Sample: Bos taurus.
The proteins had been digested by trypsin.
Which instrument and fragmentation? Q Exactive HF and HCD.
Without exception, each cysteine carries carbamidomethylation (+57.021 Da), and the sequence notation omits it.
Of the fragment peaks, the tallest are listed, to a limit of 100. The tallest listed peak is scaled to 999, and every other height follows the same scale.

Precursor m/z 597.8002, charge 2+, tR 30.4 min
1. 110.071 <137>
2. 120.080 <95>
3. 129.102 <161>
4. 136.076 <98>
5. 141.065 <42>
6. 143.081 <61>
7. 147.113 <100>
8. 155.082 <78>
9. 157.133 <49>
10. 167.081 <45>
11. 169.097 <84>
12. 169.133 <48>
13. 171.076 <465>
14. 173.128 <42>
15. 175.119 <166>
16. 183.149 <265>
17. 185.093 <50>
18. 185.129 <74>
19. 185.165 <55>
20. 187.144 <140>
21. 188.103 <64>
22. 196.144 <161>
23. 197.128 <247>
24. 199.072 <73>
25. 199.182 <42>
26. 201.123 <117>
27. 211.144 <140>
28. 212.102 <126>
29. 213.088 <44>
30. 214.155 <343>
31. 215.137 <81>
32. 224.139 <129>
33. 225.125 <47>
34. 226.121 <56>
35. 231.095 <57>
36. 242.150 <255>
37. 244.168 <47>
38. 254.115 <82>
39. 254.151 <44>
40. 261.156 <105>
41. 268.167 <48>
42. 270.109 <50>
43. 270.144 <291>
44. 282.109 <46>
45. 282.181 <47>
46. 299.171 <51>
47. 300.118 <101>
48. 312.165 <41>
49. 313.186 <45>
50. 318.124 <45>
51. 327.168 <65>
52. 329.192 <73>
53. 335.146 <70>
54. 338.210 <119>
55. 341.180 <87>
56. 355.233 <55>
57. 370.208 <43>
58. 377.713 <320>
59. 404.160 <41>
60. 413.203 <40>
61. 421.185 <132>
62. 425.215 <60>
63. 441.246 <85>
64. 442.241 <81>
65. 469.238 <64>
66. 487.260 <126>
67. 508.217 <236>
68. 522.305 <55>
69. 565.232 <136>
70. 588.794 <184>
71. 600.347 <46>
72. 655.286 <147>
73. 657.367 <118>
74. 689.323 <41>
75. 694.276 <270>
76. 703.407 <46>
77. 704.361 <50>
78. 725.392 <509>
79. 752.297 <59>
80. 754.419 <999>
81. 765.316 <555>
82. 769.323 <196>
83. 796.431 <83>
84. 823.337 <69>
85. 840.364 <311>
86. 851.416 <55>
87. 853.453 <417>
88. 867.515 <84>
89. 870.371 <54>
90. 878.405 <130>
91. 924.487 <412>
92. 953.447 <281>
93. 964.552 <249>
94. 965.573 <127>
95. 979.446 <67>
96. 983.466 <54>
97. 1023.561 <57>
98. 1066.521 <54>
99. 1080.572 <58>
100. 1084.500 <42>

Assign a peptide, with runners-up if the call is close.
QLLANFSCNK
P(correct): 99%

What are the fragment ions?
| m/z | ion |
|---|---|
| 147.113 | y1 |
| 261.156 | y2 |
| 421.185 | y3 |
| 508.217 | y4 |
| 655.286 | y5 |
| 769.323 | y6 |
| 840.364 | y7 |
| 953.447 | y8 |
| 1066.521 | y9 |
| 242.150 | b2 |
| 355.233 | b3 |
| 129.102 | y1-H2O |
| 404.160 | y3-NH3 |
| 752.297 | y6-NH3 |
| 823.337 | y7-NH3 |
| 224.139 | b2-H2O |
| 225.125 | b2-NH3 |
| 338.210 | b3-NH3 |
| 522.305 | b5-H2O |
| 214.155 | a2 |
| 588.794 | parent-H2O++ |
| 299.171 | LAN internal |
| 120.080 | F immonium |
Probable second peptide in the scan: ASAPLPGLSAPGR, charge 2, m/z 597.34; its peaks: y1 175.119, b4 327.168, y3 329.192, y5 487.260, y6 600.347, y7 657.367, y8 754.419, y10 964.552